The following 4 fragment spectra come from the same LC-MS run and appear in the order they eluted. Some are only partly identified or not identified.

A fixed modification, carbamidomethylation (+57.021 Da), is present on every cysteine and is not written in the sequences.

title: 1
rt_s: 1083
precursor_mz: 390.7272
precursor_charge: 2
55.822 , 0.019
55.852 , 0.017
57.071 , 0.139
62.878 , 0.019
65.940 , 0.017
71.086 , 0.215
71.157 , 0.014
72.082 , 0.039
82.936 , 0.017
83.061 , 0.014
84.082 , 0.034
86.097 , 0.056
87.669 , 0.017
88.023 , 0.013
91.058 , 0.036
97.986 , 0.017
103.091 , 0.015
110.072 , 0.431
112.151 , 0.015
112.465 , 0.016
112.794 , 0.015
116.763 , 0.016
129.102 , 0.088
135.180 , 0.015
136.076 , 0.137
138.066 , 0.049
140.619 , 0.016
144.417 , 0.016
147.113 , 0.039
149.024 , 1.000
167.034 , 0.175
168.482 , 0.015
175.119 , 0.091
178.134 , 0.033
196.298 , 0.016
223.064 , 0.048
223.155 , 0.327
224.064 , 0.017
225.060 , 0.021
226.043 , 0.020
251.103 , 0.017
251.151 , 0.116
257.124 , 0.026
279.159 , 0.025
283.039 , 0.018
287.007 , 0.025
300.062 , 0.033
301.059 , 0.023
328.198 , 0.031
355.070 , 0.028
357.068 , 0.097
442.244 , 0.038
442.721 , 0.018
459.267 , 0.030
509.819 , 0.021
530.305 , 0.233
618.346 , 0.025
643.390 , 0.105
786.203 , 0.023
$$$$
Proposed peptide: HIANAVR
Certainty: 0.60
Close rivals: anything else, probability 0.40
Peak identities:
175.119	y1
459.267	y4
530.305	y5
643.390	y6
251.151	b2
328.198	y3-NH3
442.244	y4-NH3
223.155	a2
257.124	internal ANA
72.082	imm(V)
86.097	imm(L/I)
110.072	imm(H)

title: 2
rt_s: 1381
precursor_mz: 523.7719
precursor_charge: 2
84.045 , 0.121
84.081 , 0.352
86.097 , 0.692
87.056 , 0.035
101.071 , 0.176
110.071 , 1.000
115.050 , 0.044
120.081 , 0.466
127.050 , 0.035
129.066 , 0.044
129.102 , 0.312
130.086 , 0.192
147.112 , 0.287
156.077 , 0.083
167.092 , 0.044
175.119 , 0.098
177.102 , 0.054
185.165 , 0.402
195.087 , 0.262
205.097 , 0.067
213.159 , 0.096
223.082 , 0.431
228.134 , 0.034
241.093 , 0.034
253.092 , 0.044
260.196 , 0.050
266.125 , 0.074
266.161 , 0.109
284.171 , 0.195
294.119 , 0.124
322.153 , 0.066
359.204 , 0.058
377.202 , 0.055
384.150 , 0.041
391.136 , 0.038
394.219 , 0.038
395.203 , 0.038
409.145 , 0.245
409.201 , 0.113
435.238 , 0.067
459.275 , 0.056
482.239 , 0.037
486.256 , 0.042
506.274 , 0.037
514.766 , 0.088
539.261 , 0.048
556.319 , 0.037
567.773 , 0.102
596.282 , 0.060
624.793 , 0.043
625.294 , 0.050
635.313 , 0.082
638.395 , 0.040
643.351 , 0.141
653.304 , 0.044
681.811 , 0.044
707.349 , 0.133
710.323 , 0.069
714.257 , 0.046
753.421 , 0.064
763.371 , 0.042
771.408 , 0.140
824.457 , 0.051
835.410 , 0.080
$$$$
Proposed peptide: [+27.9949]-GHADLLQHK
Certainty: 0.85
Close rivals: anything else, probability 0.15
Mass error: -1.2 ppm
Bonds covered: 6 of 8
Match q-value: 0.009
Peak identities:
147.112	y1
284.171	y2
638.395	y5
753.421	y6
824.457	y7
223.082	b2
294.119	b3
409.145	b4
635.313	b6
763.371	b7
129.102	y1-H2O
130.086	y1-NH3
266.161	y2-H2O
394.219	y3-H2O
395.203	y3-NH3
391.136	b4-H2O
195.087	a2
266.125	a3
514.766	parent-H2O^2
84.045	imm(Q-NH3)
84.081	imm(K-NH3)
86.097	imm(L/I)
101.071	imm(Q)
110.071	imm(H)

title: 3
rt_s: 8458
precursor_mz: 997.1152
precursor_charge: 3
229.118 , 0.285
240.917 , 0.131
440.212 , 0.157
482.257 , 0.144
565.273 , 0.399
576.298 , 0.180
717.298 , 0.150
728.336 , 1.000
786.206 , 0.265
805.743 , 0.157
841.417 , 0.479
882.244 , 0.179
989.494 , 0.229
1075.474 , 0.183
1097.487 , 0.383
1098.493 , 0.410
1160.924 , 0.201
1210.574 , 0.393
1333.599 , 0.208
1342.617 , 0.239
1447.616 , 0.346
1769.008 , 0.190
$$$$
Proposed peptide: KGDLYFNSGDLMTVDDDNFIYFQDR as its M+1 isotope
Certainty: 0.90
Bonds covered: 6 of 24
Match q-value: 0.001
Organism: Sparus aurata
Peak identities:
565.273	y4
728.336	y5
841.417	y6
1447.616	y11
1097.487	b10
1210.574	b11
229.118	internal DL
1098.493	b10 isotope

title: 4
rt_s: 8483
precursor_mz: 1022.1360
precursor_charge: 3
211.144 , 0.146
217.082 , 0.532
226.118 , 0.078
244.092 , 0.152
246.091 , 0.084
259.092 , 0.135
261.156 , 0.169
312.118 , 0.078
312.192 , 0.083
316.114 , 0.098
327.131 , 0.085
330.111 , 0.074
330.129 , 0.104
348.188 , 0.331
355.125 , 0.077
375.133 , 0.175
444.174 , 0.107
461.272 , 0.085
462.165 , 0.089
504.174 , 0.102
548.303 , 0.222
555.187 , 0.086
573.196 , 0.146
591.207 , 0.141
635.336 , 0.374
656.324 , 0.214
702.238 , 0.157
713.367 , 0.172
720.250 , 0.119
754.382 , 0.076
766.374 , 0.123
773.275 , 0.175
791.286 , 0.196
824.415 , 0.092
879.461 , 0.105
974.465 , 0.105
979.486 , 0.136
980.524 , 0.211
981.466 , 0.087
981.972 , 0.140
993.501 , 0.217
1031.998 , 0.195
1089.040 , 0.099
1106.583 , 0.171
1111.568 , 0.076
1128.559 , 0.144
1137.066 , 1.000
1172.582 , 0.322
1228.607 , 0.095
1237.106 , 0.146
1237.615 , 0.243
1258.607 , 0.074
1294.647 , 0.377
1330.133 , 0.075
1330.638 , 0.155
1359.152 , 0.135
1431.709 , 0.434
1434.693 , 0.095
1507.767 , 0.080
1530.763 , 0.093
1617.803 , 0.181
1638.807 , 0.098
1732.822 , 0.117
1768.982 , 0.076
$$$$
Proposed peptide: TDMGGEEAPLTTQDSVHGMLNLMSSLSNK as its M+1 isotope
Certainty: 0.90
Bonds covered: 22 of 28
Organism: Sparus aurata
Peak identities:
261.156	y2
348.188	y3
461.272	y4
548.303	y5
635.336	y6
766.374	y7
879.461	y8
993.501	y9
1106.583	y10
1294.647	y12
1431.709	y13
1530.763	y14
1617.803	y15
1732.822	y16
981.466	y18^2
1031.998	y19^2
1137.066	y21^2
1172.582	y22^2
1237.106	y23^2
1330.133	y25^2
217.082	b2
462.165	b5
591.207	b6
720.250	b7
791.286	b8
1128.559	y21-NH3^2
330.111	b3-H2O
573.196	b6-H2O
702.238	b7-H2O
773.275	b8-H2O
211.144	internal PL
244.092	internal QD
246.091	internal MGG
259.092	internal EE
312.118	internal EEA-H2O
312.192	internal PLT
316.114	internal GEE
330.129	internal EEA
375.133	internal MGGE
656.324	internal PLTTQD
981.972	y18^2 isotope
1237.615	y23^2 isotope
1330.638	y25^2 isotope

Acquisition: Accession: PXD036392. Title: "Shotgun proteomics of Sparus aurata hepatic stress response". Species: Sparus aurata. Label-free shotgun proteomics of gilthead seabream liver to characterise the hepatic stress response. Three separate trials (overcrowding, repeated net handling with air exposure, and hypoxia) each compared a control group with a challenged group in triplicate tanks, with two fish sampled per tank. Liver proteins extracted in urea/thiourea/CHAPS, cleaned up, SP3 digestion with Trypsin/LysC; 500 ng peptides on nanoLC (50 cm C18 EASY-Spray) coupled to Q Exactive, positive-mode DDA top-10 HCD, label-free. The proteins underwent trypsin digestion. Data acquired on Q Exactive.